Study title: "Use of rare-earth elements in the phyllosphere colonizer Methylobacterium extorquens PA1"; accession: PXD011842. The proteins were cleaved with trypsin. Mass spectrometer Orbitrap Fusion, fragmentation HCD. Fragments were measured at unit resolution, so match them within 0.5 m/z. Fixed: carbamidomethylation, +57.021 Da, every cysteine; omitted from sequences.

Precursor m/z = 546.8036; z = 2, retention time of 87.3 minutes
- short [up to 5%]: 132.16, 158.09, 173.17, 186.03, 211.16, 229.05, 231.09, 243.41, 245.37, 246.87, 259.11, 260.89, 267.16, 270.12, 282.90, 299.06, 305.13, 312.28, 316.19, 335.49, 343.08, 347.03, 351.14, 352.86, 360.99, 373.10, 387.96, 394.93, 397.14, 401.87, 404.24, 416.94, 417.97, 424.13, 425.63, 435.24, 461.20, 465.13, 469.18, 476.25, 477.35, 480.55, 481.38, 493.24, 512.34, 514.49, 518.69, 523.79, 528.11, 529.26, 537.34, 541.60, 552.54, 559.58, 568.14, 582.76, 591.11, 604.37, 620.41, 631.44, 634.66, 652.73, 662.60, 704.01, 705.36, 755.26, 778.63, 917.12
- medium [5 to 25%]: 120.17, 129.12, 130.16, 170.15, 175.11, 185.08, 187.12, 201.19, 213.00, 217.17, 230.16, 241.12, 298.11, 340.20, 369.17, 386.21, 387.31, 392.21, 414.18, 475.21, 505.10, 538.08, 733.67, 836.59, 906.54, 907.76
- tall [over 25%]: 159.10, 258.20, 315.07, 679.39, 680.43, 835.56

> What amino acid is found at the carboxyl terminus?
R, that is, arginine.

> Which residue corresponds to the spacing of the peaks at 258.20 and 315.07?
The two peaks differ by 56.87; this matches glycine (G), residue mass 57.02.

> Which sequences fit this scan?
WAGVPFFLR
Match probability: 0.99

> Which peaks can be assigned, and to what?
ion	m/z
y1	175.11
y3	435.24
y5	679.39
y5++	340.20
y7	835.56
y8	906.54
b2	258.20
b3	315.07
b4	414.18
y1-NH3	158.09
b2-NH3	241.12
b3-NH3	298.11
b5-H2O	493.24
a2	230.16
a4	386.21
immonium F	120.17
y5 iso1	680.43
y7 iso1	836.59

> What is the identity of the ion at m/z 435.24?
It is y3 at m/z 435.24: the last 3 residues (FLR), charge 1+.

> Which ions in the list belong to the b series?
b2, b3 and b4.

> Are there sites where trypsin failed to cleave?
Zero missed sites.